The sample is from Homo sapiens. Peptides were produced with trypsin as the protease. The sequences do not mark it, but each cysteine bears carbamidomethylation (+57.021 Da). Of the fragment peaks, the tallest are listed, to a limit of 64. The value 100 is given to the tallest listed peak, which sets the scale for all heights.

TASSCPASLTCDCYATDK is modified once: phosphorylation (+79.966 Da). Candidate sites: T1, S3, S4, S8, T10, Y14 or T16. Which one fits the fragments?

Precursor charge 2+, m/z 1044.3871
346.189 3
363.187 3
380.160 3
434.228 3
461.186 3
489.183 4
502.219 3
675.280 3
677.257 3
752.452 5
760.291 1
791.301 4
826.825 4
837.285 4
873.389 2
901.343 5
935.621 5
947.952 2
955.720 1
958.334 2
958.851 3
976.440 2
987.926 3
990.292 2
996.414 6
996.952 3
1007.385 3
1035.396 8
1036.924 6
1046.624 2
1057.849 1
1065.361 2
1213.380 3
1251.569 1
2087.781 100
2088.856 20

The modification is located at Y14, i.e. TASSCPASLTCDCY(+79.97)ATDK. Localization to Y14 is in line with y3 at 363.187 and y4 at 434.228; localization to T16 is not. What is seen for y5 at 677.257, y6 at 837.285 and b10 at 976.440 fits Y14 and does not fit T10. The fragment evidence, y5 at 677.257, y6 at 837.285 and y9 at 1213.380, agrees with Y14 but not with S8.

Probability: 98%
Fragment assignments: y3 at 363.19, y4 at 434.23, b5-H2O at 489.18, b7 at 675.28, y5 at 677.26, y13++ at 791.30, y6 at 837.29, y16++ at 958.33, b10 at 976.44, precursor-H2O++ at 1035.40, y9 at 1213.38, precursor at 2087.78